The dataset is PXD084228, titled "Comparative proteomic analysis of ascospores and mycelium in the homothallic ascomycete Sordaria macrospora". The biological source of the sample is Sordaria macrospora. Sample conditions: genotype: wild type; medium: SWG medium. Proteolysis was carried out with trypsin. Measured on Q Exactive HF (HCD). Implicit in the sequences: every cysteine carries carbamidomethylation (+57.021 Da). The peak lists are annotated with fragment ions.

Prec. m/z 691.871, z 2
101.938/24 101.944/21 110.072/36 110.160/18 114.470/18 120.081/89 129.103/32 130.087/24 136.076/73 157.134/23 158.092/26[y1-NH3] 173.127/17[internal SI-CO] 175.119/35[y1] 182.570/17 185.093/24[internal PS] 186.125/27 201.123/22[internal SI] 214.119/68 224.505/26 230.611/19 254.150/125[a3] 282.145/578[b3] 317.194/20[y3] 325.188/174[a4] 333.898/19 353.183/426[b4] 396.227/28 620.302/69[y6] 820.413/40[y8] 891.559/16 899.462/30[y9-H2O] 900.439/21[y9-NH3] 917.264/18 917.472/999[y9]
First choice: [-17.0265]-QAVAIPSISSEAAR, probability 99%
Modified residues: cyclisation to pyroglutamate on the N-terminus | Formula: C59H99N17O21 | Monoisotopic mass: 1381.7201 Da | Share of listed intensity explained: 81% | Backbone bonds with an ion: 7 of 13 | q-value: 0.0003 | Order not fixed by the main ion series: Q1-V3, S7-I8, S9-E11